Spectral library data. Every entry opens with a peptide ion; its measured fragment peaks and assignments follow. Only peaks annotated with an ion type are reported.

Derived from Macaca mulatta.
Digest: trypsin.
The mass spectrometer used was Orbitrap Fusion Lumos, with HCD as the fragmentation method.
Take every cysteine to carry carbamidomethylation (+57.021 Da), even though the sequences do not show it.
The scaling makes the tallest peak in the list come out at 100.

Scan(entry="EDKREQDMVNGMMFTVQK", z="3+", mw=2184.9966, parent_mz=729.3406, mzs=[257.162,258.144,275.171,303.111,374.238,442.202,451.203,475.286,507.719,516.722,557.252,566.256,614.278,622.354,623.274,723.666,753.393,786.376,883.389,897.880,898.385,901.399,941.456,1014.432,1032.442,1038.472,1055.499,1131.515,1137.546,1154.568,1302.557], intensities=[16,30,29,11,19,17,22,24,8,21,18,16,9,38,10,17,57,10,18,9,13,27,74,11,25,16,100,21,9,18,8], assignment=["y2-H2O","y2-NH3","y2","NGM internal","y3","b7-H2O^2+","b7^2+","y4","b8-H2O^2+","b8^2+","b9-H2O^2+","b9^2+","b10-H2O^2+","y5","b10^2+","p-NH3^3+","y6","b6","b7-H2O","b15-H2O^2+","b15-NH3^2+","b7","y8","b8-H2O","b8","y9-NH3","y9","b9","y10-NH3","y10","b11"])
How sure: very strong

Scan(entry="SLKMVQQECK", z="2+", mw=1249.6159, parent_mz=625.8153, mzs=[129.102,147.113,173.128,307.143,442.254,460.260,525.760,559.324,564.244,791.373,922.413,1050.510], intensities=[100,10,40,20,13,12,45,14,13,53,91,31], assignment=["y1-H2O","y1","a2","y2","b4-H2O","b4","y8^2+","b5","y4","y6","y7","y8"])
How sure: very strong